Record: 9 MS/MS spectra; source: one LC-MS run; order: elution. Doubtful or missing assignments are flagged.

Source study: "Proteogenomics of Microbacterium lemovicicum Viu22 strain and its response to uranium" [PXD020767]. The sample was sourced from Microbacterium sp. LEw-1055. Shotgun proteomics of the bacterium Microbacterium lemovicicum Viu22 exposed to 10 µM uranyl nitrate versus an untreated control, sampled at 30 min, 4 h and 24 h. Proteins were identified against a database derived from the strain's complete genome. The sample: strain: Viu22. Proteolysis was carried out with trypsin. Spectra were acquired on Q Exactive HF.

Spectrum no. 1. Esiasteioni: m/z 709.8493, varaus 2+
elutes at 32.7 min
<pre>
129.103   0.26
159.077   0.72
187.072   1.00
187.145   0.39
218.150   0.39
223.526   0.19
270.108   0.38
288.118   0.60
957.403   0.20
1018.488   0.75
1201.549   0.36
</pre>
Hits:
1. DATIYDRPGPDAK	0.90
Matched intensity: 85%
Peaks accounted for:
y(1)-H2O: 129.103
a(2): 159.077
b(2): 187.072
y(2): 218.150
b(3)-H2O: 270.108
b(3): 288.118
y(9): 1018.488
b(11): 1201.549

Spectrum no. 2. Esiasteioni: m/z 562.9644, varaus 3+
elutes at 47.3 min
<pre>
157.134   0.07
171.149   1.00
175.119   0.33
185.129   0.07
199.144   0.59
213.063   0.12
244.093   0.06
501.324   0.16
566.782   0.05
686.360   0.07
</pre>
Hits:
1. VVIAGDENSVSDAVRR	0.90
Matched intensity: 95%
Peaks accounted for:
int IA-CO: 157.134
a(2): 171.149
y(1): 175.119
int IA: 185.129
b(2): 199.144
int EN: 244.093
y(4): 501.324
y(10)^2+: 566.782
y(6)-NH3: 686.360

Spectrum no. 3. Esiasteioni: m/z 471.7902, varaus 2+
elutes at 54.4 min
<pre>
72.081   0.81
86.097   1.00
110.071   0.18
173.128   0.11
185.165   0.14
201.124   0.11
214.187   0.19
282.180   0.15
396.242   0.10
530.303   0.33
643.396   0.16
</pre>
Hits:
1. ISVIGVGAAR	0.90
Matched intensity: 81%
Peaks accounted for:
imm(V): 72.081
imm(L/I): 86.097
a(2): 173.128
b(2): 201.124
b(3)-H2O: 282.180
y(6): 530.303
y(7): 643.396

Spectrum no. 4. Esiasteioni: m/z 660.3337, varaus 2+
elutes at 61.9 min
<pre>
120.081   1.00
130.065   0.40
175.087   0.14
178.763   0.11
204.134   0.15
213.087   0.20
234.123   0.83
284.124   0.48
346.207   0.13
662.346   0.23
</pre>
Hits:
1. NFPDALSASAAAGK	0.60
2. anything else	0.40
Peaks accounted for:
imm(F): 120.081
y(2): 204.134
int PD: 213.087
a(2): 234.123
int PDA: 284.124
y(4): 346.207
y(8): 662.346

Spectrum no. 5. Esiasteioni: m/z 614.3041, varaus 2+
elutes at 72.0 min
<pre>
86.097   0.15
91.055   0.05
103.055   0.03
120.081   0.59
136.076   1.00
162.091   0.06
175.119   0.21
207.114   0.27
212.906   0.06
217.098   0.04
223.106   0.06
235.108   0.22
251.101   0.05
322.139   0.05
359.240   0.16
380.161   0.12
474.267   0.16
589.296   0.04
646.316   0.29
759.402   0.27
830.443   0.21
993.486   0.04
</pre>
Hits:
1. FSYALGDDAIR	0.99
Matched intensity: 95%
Peaks accounted for:
imm(L/I): 86.097
imm(F): 120.081
imm(Y): 136.076
y(1): 175.119
a(2): 207.114
b(2)-H2O: 217.098
int SY-CO: 223.106
b(2): 235.108
int SY: 251.101
int SYA: 322.139
y(3): 359.240
b(3)-H2O: 380.161
y(4): 474.267
y(5): 589.296
y(6): 646.316
y(7): 759.402
y(8): 830.443
y(9): 993.486

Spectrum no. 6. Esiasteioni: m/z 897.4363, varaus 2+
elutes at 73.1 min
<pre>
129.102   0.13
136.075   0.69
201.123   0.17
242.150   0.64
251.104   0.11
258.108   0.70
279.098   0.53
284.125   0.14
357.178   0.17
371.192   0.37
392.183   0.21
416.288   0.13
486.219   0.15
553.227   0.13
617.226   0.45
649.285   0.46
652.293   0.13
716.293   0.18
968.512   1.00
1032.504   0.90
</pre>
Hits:
1. YDIQEIPADM[Oxidation]ADVVAK	0.90
Matched intensity: 94%
Peaks accounted for:
y(1)-H2O: 129.102
imm(Y): 136.075
y(2)-NH3: 201.123
int IQ: 242.150
a(2): 251.104
int QE: 258.108
b(2): 279.098
int PAD: 284.125
int DIQ: 357.178
int IQE: 371.192
b(3): 392.183
y(4): 416.288
int DIQE: 486.219
int PADM[Oxidation]AD: 617.226
b(5): 649.285
y(10)-CH4SO: 968.512
y(10): 1032.504

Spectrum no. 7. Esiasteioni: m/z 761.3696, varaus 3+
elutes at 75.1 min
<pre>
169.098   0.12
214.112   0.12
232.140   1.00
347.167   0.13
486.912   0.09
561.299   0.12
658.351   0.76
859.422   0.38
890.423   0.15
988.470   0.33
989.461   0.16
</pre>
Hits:
1. KFAEDVAEFGTVESNPTIDGR	0.90
Matched intensity: 85%
Peaks accounted for:
y(2): 232.140
y(3): 347.167
y(5): 561.299
y(6): 658.351
y(8): 859.422
b(8): 890.423
y(9): 988.470

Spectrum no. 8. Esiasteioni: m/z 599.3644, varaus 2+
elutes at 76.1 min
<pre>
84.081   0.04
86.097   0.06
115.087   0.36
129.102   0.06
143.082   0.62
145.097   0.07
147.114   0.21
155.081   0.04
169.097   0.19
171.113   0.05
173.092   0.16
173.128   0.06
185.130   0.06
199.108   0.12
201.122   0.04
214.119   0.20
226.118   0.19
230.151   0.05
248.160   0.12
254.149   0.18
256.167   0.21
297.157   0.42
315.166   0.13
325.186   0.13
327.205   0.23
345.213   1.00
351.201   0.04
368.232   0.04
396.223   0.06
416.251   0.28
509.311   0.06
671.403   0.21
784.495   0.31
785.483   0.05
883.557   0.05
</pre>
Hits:
1. AAATVLAALAPTK	0.99
Matched intensity: 90%
Peaks accounted for:
imm(K-NH3): 84.081
imm(L/I): 86.097
a(2): 115.087
y(1)-H2O: 129.102
b(2): 143.082
int AT-CO: 145.097
y(1): 147.114
int AT-H2O: 155.081
int AP: 169.097
int PT-CO: 171.113
int AT: 173.092
int TV-CO: 173.128
int LA: 185.130
int PT: 199.108
int TV: 201.122
b(3): 214.119
y(2)-H2O: 230.151
y(2): 248.160
int LAA: 256.167
b(4)-H2O: 297.157
b(4): 315.166
y(3)-H2O: 327.205
y(3): 345.213
b(5)-H2O: 396.223
y(4): 416.251
b(6)-H2O: 509.311
y(7): 671.403
y(8): 784.495
y(9): 883.557

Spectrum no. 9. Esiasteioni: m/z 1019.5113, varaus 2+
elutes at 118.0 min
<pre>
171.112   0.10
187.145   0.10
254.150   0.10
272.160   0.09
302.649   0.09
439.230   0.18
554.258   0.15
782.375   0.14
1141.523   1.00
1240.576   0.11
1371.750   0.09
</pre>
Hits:
1. VATLGDLQVPFDIDDYTR	0.90
Matched intensity: 87%
Peaks accounted for:
b(2): 171.112
b(3)-H2O: 254.150
b(3): 272.160
y(3): 439.230
y(4): 554.258
y(6): 782.375
y(9): 1141.523
y(10): 1240.576